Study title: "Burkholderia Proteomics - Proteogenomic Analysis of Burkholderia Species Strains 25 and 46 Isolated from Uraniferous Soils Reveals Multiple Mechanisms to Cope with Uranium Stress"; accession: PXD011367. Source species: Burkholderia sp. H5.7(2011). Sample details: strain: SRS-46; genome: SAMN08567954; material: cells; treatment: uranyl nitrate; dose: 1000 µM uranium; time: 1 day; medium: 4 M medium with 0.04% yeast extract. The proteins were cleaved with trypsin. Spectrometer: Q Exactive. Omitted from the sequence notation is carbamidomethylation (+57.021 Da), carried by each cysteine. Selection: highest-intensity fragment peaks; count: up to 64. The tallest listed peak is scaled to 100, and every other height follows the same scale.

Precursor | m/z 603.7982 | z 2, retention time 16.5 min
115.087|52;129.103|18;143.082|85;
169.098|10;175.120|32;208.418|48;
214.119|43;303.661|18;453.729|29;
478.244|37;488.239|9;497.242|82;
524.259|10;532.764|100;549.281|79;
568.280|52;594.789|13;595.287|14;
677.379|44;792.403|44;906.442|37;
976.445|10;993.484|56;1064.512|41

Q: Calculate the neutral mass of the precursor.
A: 1205.582 Da, calculated as (m/z − 1.00728) × 2.

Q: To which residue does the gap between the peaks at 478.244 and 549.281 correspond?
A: Gap of 71.037 observed, consistent with residue mass 71.037 for alanine (A).

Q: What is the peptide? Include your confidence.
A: AAASNDKATMAR, confident, 99%

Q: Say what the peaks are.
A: y10^2 at 532.764, b2 at 143.082, y9^2 at 497.242, y5 at 549.281, y9 at 993.484, a2 at 115.087, y11^2 at 568.280, y7 at 792.403, y6 at 677.379, b3 at 214.119, y10 at 1064.512, y8 at 906.442, y4 at 478.244, y1 at 175.120, y8^2 at 453.729, prec-17^2 at 595.287, prec-18^2 at 594.789, y9-17 at 976.445, y9-18^2 at 488.239

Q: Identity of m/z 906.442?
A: That's y8 at m/z 906.442, in other words the last 8 residues (NDKATMAR), charge 1+.